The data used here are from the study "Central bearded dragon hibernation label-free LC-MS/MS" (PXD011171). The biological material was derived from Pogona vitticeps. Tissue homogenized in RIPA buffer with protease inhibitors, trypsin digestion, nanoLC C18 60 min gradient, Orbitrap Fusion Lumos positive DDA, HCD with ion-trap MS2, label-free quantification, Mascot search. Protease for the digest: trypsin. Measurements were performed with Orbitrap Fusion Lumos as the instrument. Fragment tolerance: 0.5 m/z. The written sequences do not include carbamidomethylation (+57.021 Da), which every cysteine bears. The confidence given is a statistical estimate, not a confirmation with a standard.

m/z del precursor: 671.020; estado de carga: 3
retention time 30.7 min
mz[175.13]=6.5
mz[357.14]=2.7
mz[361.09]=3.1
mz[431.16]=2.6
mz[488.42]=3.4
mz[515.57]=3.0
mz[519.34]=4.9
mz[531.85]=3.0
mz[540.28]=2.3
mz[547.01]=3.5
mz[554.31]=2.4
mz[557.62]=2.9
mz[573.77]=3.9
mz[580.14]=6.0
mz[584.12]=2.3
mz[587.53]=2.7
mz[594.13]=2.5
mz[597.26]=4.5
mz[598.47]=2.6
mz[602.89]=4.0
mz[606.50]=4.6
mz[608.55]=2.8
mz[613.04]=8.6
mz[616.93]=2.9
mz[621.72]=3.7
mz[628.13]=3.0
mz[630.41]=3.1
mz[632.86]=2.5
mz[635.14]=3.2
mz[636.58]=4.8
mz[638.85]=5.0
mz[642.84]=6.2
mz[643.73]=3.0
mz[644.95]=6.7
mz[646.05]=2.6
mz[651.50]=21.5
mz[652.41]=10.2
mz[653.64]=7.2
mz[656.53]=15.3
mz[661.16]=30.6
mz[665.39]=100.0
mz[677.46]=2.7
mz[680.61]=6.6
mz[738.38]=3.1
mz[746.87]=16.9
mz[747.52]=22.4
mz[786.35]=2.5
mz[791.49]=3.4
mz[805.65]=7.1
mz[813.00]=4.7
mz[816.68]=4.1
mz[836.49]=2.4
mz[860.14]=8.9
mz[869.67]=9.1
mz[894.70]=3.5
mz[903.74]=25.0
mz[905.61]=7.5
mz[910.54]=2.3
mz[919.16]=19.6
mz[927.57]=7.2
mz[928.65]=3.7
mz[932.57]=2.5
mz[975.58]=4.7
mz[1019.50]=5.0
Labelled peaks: 175.13 y1, 519.34 b5, 540.28 y9^2, 613.04 b17^3, 665.39 prec-H2O^3, 746.87 y13^2, 786.35 b8-H2O, 869.67 b16^2, 919.16 b17^2, 932.57 b9, 1019.50 b10
Best candidate: STSSRPTSQSPSRHIQVR, probability 90%
PTMs: none
Protein match: Junctophilin (JPH2, A0A6J0SFH7)
Position in protein: 540-557
Protein's organism: Pogona vitticeps
Observed mass: 2010.038 Da